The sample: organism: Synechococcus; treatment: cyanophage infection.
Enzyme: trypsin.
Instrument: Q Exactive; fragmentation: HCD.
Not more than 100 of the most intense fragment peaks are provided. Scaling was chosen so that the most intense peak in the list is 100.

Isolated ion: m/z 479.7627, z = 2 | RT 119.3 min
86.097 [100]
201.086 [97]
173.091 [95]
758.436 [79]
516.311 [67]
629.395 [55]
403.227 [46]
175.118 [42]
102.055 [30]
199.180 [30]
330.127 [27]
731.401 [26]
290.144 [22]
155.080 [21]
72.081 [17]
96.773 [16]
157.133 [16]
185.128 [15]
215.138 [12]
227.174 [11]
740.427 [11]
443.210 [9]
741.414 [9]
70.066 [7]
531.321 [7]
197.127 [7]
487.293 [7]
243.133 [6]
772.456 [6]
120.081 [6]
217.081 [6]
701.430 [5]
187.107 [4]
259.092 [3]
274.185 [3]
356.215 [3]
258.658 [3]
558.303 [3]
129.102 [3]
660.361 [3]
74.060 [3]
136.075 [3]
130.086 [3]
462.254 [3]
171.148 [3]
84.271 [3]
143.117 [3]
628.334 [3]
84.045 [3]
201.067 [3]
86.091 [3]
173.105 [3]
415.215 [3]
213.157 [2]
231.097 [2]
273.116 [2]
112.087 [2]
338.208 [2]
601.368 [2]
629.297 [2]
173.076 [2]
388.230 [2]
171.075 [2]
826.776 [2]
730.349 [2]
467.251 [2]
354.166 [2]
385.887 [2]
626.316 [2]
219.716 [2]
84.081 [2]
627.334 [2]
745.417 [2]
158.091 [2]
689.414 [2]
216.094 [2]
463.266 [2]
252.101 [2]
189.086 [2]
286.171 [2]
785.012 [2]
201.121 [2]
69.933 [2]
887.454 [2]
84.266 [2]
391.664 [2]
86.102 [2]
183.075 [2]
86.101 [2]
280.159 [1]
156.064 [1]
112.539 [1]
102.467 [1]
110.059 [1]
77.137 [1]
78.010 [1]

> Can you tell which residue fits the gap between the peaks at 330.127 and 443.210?
The interval measures 113.083 and matches leucine or isoleucine (L/I), residue mass 113.084.

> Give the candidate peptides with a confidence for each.
AEELLLDR
Assignment confidence: 99%
Not ruled out: none close

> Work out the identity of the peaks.
175.12 y1 | 290.14 y2 | 403.23 y3 | 516.31 y4 | 258.66 y4^2+ | 629.40 y5 | 758.44 y6 | 201.09 b2 | 330.13 b3 | 443.21 b4 | 158.09 y1-NH3 | 273.12 y2-NH3 | 740.43 y6-H2O | 741.41 y6-NH3 | 183.08 b2-H2O | 173.09 a2 | 415.22 a4 | 199.18 LL-CO internal | 215.14 EL-CO internal | 227.17 LL internal | 231.10 EE-CO internal | 243.13 EL internal | 259.09 EE internal | 338.21 ELL-H2O internal | 356.22 ELL internal | 84.05 immonium E-H2O | 86.10 immonium L/I | 102.06 immonium E | 112.09 immonium R-NH3

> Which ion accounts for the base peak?
You are looking at immonium L/I at m/z 86.097, which corresponds to the immonium ion of leucine or isoleucine.

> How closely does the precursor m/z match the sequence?
A theoretical m/z of 479.7638 puts the error at -2.4 ppm.